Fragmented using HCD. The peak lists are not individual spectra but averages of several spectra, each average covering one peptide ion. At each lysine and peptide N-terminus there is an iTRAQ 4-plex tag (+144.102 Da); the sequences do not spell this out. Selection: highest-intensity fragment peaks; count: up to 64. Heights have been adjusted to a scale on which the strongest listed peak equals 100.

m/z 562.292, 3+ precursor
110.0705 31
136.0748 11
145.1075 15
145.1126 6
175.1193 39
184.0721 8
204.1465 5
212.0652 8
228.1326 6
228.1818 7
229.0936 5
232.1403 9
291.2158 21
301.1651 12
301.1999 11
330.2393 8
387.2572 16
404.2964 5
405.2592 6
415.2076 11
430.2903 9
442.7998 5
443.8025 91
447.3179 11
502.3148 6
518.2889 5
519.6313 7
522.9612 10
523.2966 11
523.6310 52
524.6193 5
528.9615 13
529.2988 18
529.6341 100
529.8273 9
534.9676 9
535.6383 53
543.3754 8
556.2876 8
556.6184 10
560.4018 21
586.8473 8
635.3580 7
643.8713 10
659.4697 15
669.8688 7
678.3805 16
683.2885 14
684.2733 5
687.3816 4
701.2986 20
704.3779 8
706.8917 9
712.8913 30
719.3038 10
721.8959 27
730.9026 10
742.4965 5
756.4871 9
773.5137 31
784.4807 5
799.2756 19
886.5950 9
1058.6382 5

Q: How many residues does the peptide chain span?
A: The peptide has 12 residues.

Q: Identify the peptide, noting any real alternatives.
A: SS(ph)NNGDINVIKR [0.90]; S(ph)SNNGDINVIKR [0.05]

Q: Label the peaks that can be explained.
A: 145.1075 -> tag ion, 175.1193 -> y1, 204.1465 -> a1, 228.1326 -> int. IN, 229.0936 -> int. NN, 232.1403 -> b1, 301.1651 -> b2-H3PO4, 330.2393 -> y4++, 387.2572 -> y5++, 415.2076 -> b3-H3PO4, 430.2903 -> y2-NH3, 443.8025 -> y6++, 447.3179 -> y2, 529.6341 -> prec-H3PO4+++, 529.8273 -> y8++, 543.3754 -> y3-NH3, 556.2876 -> prec-H2O+++, 556.6184 -> prec-NH3+++, 560.4018 -> y3, 586.8473 -> y9++, 635.3580 -> y10-NH3++, 643.8713 -> y10++, 659.4697 -> y4, 678.3805 -> y11-H3PO4++, 701.2986 -> b6-H3PO4, 706.8917 -> b11-H3PO4++, 756.4871 -> y5-NH3, 773.5137 -> y5, 799.2756 -> b6, 886.5950 -> y6, 1058.6382 -> y8